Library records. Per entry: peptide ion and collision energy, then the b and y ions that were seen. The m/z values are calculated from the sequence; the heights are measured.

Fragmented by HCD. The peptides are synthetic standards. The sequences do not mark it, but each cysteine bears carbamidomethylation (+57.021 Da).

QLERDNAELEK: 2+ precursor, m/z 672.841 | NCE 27
(147.113,1000) y1
(242.150,90) b2
(276.155,770) y2
(371.193,40) b3
(378.685,10) b6++
(389.239,670) y3
(414.204,60) b7++
(478.725,490) b8++
(487.749,90) y8++
(518.282,120) y4
(535.267,180) b9++
(552.270,40) y9++
(589.319,70) y5
(599.789,160) b10++
(608.812,90) y10++
(642.321,290) b5
(703.362,290) y6
(756.363,60) b6
(818.389,70) y7
(827.401,190) b7
(956.443,1000) b8
(974.490,90) y8
(1069.527,760) b9
(1103.533,60) y9
(1198.570,810) b10
(1216.617,120) y10

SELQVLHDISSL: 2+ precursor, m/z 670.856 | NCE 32
(110.071,40) immonium H
(132.102,360) y1
(217.082,1000) b2
(219.134,740) y2
(306.166,130) y3
(330.166,200) b3
(458.225,170) b4
(461.735,100) b8++
(518.277,10) b9++
(534.277,10) y5
(557.293,160) b5
(561.793,30) b10++
(562.819,10) y10++
(670.377,100) b6
(671.336,240) y6
(784.420,170) y7
(807.436,120) b7
(883.488,190) y8
(922.463,500) b8
(1011.547,110) y9
(1035.547,350) b9
(1122.579,220) b10
(1124.631,130) y10
(1209.611,40) b11

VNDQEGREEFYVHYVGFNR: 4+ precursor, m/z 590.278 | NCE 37
(175.119,150) y1
(214.119,90) b2
(289.162,20) y2
(329.146,40) b3
(436.230,30) y3
(446.725,410) y7++
(493.252,430) y4
(496.259,40) y8++
(591.622,40) y14+++
(592.320,820) y5
(634.636,20) y15+++
(651.325,30) y10++
(677.322,30) y16+++
(715.664,70) y17+++
(753.679,60) y18+++
(755.383,1000) y6
(886.929,20) y14++
(892.442,490) y7
(951.450,40) y15++
(1015.479,20) y16++
(1072.993,20) y17++
(1367.586,150) b11

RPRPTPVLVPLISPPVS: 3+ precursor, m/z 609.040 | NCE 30
(302.171,110) y3
(399.224,680) y4
(459.288,40) b8++
(486.256,80) y5
(508.822,280) b9++
(557.348,50) b10++
(613.890,370) b11++
(670.432,370) b12++
(713.948,1000) b13++
(762.475,10) b14++
(860.535,20) b16++
(1016.636,30) b9

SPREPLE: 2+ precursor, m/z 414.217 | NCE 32
(148.060,780) y1
(185.092,30) b2
(235.622,260) b4++
(261.145,120) y2
(284.148,590) b5++
(341.193,130) b3
(358.197,30) y3
(370.701,20) y6++
(470.236,1000) b4
(567.289,860) b5
(643.341,100) y5
(680.373,620) b6
(740.394,80) y6

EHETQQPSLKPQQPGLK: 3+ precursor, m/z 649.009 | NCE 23
(249.103,333) b4++
(267.109,500) b2
(396.151,167) b3
(596.856,333) y11++
(767.441,500) y7
(775.438,500) y14++
(839.960,1000) y15++

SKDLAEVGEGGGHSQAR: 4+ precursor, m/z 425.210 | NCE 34
(175.119,170) y1
(216.134,100) b2
(246.156,100) y2
(299.656,340) y5++
(322.666,10) b6++
(328.167,110) y6++
(331.161,130) b3
(356.678,210) y7++
(374.215,180) y3
(385.189,1000) y8++
(444.245,110) b4
(449.710,160) y9++
(461.247,810) y4
(478.221,730) y10++
(515.282,130) b5
(527.755,80) y11++
(598.306,190) y5
(644.325,310) b6
(655.327,140) y6
(712.349,140) y7
(743.393,10) b7
(769.370,430) y8
(898.413,20) y9
(955.434,90) y10

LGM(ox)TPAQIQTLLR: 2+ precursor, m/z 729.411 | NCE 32
(171.113,40) b2
(175.119,50) y1
(288.203,40) y2
(318.148,140) b3
(401.287,30) y3
(419.196,60) b4
(502.335,60) y4
(520.317,150) y9++
(570.840,50) y10++
(630.393,120) y5
(743.477,140) y6
(871.536,130) y7
(942.573,120) y8
(1039.626,1000) y9
(1140.674,190) y10

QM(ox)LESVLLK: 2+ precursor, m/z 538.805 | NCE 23
(147.113,530) y1
(260.197,360) y2
(276.101,190) b2
(373.281,290) y3
(401.258,120) y7++
(472.349,170) y4
(474.775,60) y8++
(559.381,820) y5
(688.424,600) y6
(801.508,1000) y7
(817.412,70) b7
(948.543,60) y8

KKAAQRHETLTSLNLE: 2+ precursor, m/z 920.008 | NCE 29
(148.060,20) y1
(257.197,50) b2
(261.145,60) y2
(328.234,30) b3
(375.187,40) y3
(399.271,20) b4
(475.270,10) b8++
(488.271,20) y4
(525.794,20) b9++
(527.330,10) b5
(575.304,20) y5
(582.336,90) b10++
(632.860,150) b11++
(676.376,220) b12++
(683.431,50) b6
(732.918,390) b13++
(789.939,1000) b14++
(791.913,30) y14++
(820.490,60) b7
(846.481,720) b15++
(855.960,90) y15++
(949.533,90) b8
(1050.580,20) b9
(1156.584,10) y10
(1163.664,90) b10
(1264.712,30) b11
(1464.828,20) b13

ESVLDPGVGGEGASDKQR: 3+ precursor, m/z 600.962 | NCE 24
(217.082,20) b2
(316.150,30) b3
(502.741,50) y10++
(544.261,10) b5
(580.786,30) y12++
(629.313,1000) y13++
(686.826,380) y14++
(743.368,220) y15++
(792.902,70) y16++
(836.418,10) y17++
(1004.476,10) y10

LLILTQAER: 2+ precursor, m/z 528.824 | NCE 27
(175.119,40) y1
(227.175,1000) b2
(302.656,20) y5++
(304.162,30) y2
(340.259,330) b3
(359.198,20) y6++
(375.199,70) y3
(415.740,140) y7++
(453.344,40) b4
(472.282,20) y8++
(503.257,140) y4
(554.391,20) b5
(604.305,700) y5
(717.389,850) y6
(830.473,970) y7
(943.557,80) y8

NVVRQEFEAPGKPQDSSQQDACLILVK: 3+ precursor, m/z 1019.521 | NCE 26
(147.113,100) y1
(246.181,150) y2
(359.265,200) y3
(472.349,50) y4
(537.272,50) b9++
(726.389,100) b6
(816.501,100) y7
(848.426,250) b15++
(851.427,400) y15++
(873.458,50) b7
(915.475,50) y16++
(931.528,50) y8
(992.512,250) y18++
(999.487,50) b18++
(1002.500,400) b8
(1028.031,150) y19++
(1073.537,1000) b9
(1121.030,100) b20++
(1156.549,100) b21++
(1227.612,100) b11
(1236.564,150) b22++
(1293.106,200) b23++
(1294.637,50) y23++
(1349.648,150) b24++
(1355.707,350) b12
(1361.709,150) y12
(1406.190,100) b25++
(1476.736,50) y13
(1701.848,200) y15

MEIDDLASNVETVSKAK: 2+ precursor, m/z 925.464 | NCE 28
(147.113,70) y1
(218.150,140) y2
(261.090,860) b2
(346.245,100) y3
(374.174,170) b3
(433.277,370) y4
(489.201,160) b4
(532.345,70) y5
(604.228,460) b5
(623.854,60) y12++
(633.393,220) y6
(681.367,140) y13++
(717.312,160) b6
(738.881,220) y14++
(762.436,270) y7
(788.349,160) b7
(795.423,520) y15++
(859.944,110) y16++
(861.504,140) y8
(875.382,30) b8
(975.547,270) y9
(1062.579,850) y10
(1088.493,90) b10
(1133.616,1000) y11
(1217.535,30) b11
(1246.700,260) y12
(1361.727,170) y13
(1476.754,260) y14
(1589.838,80) y15